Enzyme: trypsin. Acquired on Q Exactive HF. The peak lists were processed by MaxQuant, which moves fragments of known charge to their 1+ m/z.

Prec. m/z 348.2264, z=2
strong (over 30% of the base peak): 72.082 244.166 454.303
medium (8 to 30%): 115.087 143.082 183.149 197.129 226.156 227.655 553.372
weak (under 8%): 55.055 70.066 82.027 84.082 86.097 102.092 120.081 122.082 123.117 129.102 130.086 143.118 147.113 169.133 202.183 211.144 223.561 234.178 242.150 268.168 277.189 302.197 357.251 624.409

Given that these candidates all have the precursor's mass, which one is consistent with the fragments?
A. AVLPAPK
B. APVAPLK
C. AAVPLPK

C. b and y ions matched: 3 for A, 4 for B and 10 for C.

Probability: 99%
Interpreted peaks:
y1 147.113
y2 244.166
y3 357.251
y4 454.303
y4^2 227.655
y5 553.372
y5^2 277.189
y6 624.409
b2 143.082
b3 242.150
y1-H2O 129.102
y1-NH3 130.086
y2-H2O 226.156
a2 115.087
int VP-CO 169.133
int PL-CO 183.149
int VP 197.129
int PL 211.144
int AVP 268.168
immonium P 70.066
immonium V 72.082
immonium K-NH3 84.082
immonium L/I 86.097